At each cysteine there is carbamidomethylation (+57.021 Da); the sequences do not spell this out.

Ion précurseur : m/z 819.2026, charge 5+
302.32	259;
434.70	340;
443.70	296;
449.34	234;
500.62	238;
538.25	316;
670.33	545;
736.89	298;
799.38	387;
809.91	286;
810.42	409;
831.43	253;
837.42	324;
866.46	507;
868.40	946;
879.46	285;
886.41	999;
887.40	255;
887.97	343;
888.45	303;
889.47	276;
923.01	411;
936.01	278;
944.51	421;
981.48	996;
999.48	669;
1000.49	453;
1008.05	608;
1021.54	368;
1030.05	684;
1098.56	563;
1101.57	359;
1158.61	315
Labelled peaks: 538.25: y4+, 670.33: b6+, 799.38: b7+ +E, 886.41: b8+ +S, 443.70: b8++, 999.48: b9+ +L, 1098.56: b10+ +V, 868.40: b8-H2O+, 434.70: b8-H2O++, 981.48: b9-H2O+
Leading candidate: FAHTNVESLVNEYDDNGEGIILFRPSHLTNK[+42.0106]FEDK via the M+1 peak - weak, 40% / FAHTNVESLVNEYDDNGEGIILFRPSHLTN[+0.9840]K[+42.0106]FEDK - very weak, 20%
The extra dalton could be deamidation or an isotope peak.

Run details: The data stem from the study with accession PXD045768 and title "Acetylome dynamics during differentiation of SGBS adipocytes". This sample is of Homo sapiens origin. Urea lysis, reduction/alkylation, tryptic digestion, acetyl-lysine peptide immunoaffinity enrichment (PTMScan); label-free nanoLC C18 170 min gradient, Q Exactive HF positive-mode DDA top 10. Conditions of this sample: strain: SGBS; material: differentiating adipocytes (cells); treatment: adipogenic differentiation; extract: acetyl-lysine immunoaffinity enriched peptides. Protease: trypsin. Source instrument: Q Exactive HF.